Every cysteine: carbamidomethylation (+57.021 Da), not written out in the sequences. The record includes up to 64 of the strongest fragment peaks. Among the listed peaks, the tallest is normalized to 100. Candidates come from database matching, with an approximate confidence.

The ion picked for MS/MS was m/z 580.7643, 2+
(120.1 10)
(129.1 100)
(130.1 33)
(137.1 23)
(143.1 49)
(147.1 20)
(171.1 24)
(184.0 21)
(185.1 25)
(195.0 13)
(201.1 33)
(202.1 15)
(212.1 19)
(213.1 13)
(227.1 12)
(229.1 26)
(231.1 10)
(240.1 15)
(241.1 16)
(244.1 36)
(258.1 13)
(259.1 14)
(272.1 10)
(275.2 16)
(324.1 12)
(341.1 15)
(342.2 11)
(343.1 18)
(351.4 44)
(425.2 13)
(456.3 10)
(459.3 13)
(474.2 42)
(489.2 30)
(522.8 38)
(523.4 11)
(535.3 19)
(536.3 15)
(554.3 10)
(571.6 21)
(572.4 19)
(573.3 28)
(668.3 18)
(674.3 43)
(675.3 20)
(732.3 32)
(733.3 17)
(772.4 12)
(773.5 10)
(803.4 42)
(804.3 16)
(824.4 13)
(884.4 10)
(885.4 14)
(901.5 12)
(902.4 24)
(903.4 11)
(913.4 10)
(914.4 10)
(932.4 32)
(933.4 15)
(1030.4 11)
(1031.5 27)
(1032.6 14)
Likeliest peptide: NNEETVMSAR[+10.0083] [near certain]
Mods: a heavy SILAC label on R10; Molecular formula: C38[13C]6H75N11[15N]4O19S; Monoisotopic mass: 1159.5167 Da; Precursor mass error: -2.3 ppm; Bond coverage: 7 of 9; Neutral mass: 1159.514 Da; Order taken from the database: S8-A9
Marked peaks: y1 = 185.1, a2 = 201.1, b2-NH3 = 212.1, b2 = 229.1, b3-NH3 = 341.1, y3 = 343.1, a4 = 459.3, y4 = 474.2, y5 = 573.3, y6 = 674.3, y6 M+1 = 675.3, y7 = 803.4, y7 M+1 = 804.3, y8 = 932.4, y8 M+1 = 933.4

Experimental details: Sample from Homo sapiens. These spectra were measured on Orbitrap Fusion. Fragment m/z values are accurate only to about 0.5.